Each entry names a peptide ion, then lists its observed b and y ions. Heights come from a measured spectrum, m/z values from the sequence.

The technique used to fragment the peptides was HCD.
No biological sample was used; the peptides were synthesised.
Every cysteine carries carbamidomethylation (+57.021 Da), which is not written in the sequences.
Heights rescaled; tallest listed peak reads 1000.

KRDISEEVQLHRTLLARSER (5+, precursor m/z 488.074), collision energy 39
> 175.119 1000 [y1],
> 200.619 85 [b3²⁺],
> 304.162 47 [y2],
> 365.198 68 [b6²⁺],
> 366.212 45 [y6²⁺],
> 391.194 86 [y3],
> 400.230 327 [b3],
> 413.574 128 [y10³⁺],
> 451.269 197 [y11³⁺],
> 473.277 130 [y8²⁺],
> 493.955 359 [y12³⁺],
> 497.939 52 [b12³⁺],
> 513.314 65 [b4],
> 526.978 382 [y13³⁺],
> 569.316 50 [b14³⁺],
> 569.992 331 [y14³⁺],
> 600.346 43 [b5],
> 607.011 169 [b15³⁺],
> 613.006 215 [y15³⁺],
> 642.017 135 [y16³⁺],
> 729.389 61 [b6],
> 858.432 65 [b7],
> 957.500 44 [b8]

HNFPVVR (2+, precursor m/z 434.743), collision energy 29
> 175.119 193 [y1],
> 235.658 6 [y4²⁺],
> 252.109 451 [b2],
> 274.187 21 [y2],
> 373.256 20 [y3],
> 399.178 102 [b3],
> 470.309 435 [y4],
> 496.230 3 [b4],
> 595.299 44 [b5],
> 617.377 642 [y5],
> 694.367 15 [b6],
> 731.420 1000 [y6]

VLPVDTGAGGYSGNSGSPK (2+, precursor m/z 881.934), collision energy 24
> 147.113 25 [y1],
> 213.160 34 [b2],
> 244.166 47 [y2],
> 310.213 23 [b3],
> 331.198 18 [y3],
> 733.348 32 [y8],
> 753.414 27 [b8],
> 775.858 1000 [y17²⁺],
> 832.400 35 [y18²⁺],
> 953.432 26 [y10],
> 1010.454 94 [y11],
> 1081.491 27 [y12],
> 1138.512 70 [y13],
> 1239.560 62 [y14],
> 1354.587 83 [y15],
> 1453.655 30 [y16],
> 1550.708 52 [y17]

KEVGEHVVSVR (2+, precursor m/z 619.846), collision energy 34
> 175.119 440 [y1],
> 258.145 190 [b2],
> 274.187 57 [y2],
> 348.711 158 [y6²⁺],
> 357.213 294 [b3],
> 361.219 335 [y3],
> 390.206 18 [b7²⁺],
> 413.233 28 [y7²⁺],
> 414.235 65 [b4],
> 441.743 215 [y8²⁺],
> 460.288 487 [y4],
> 483.256 24 [b9²⁺],
> 491.277 837 [y9²⁺],
> 543.277 127 [b5],
> 555.799 294 [y10²⁺],
> 559.356 417 [y5],
> 680.336 120 [b6],
> 696.415 726 [y6],
> 779.405 111 [b7],
> 825.458 164 [y7],
> 878.473 70 [b8],
> 882.479 1000 [y8],
> 981.548 801 [y9],
> 1064.573 26 [b10],
> 1110.590 396 [y10]

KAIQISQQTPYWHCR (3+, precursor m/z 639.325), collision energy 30
> 175.119 67 [y1],
> 200.139 50 [b2],
> 236.608 28 [y3²⁺],
> 277.687 11 [b5²⁺],
> 313.223 85 [b3],
> 321.203 15 [b6²⁺],
> 329.648 49 [y4²⁺],
> 335.150 86 [y2],
> 385.232 44 [b7²⁺],
> 411.179 11 [y5²⁺],
> 441.282 50 [b4],
> 449.261 49 [b8²⁺],
> 459.706 390 [y6²⁺],
> 472.209 185 [y3],
> 499.785 86 [b9²⁺],
> 510.229 49 [y7²⁺],
> 554.366 180 [b5],
> 641.398 72 [b6],
> 658.288 259 [y4],
> 681.804 66 [y10²⁺],
> 738.346 63 [y11²⁺],
> 769.457 176 [b7],
> 802.375 49 [y12²⁺],
> 821.351 139 [y5],
> 858.917 55 [y13²⁺],
> 894.436 64 [y14²⁺],
> 897.515 140 [b8],
> 918.404 1000 [y6],
> 998.563 111 [b9],
> 1019.452 154 [y7],
> 1147.510 48 [y8],
> 1258.679 15 [b11],
> 1275.569 16 [y9],
> 1362.601 17 [y10]

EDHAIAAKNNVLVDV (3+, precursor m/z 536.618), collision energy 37
> 118.086 609 [y1],
> 233.113 1000 [y2],
> 332.182 49 [y3],
> 382.136 520 [b3],
> 453.173 652 [b4],
> 475.738 55 [b9²⁺],
> 532.760 212 [b10²⁺],
> 566.257 365 [b5],
> 582.294 145 [b11²⁺],
> 637.294 300 [b6],
> 638.836 50 [b12²⁺],
> 708.331 323 [b7],
> 836.426 43 [b8],
> 950.469 34 [b9],
> 1064.512 33 [b10],
> 1163.580 21 [b11]

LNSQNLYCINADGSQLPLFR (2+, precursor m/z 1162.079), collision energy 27
> 175.119 105 [y1],
> 228.134 62 [b2],
> 322.187 100 [y2],
> 443.225 65 [b4],
> 532.324 1000 [y4],
> 557.268 146 [b5],
> 645.408 187 [y5],
> 670.352 84 [b6],
> 773.467 72 [y6],
> 833.415 81 [b7],
> 860.499 47 [y7],
> 917.520 263 [y8],
> 993.446 60 [b8],
> 1004.999 50 [y17²⁺],
> 1032.547 147 [y9],
> 1103.584 208 [y10],
> 1106.530 51 [b9],
> 1217.627 626 [y11],
> 1330.711 237 [y12],
> 1406.637 46 [b12],
> 1490.742 499 [y13],
> 1653.805 397 [y14],
> 1766.889 93 [y15],
> 1791.833 50 [b16],
> 1880.932 105 [y16]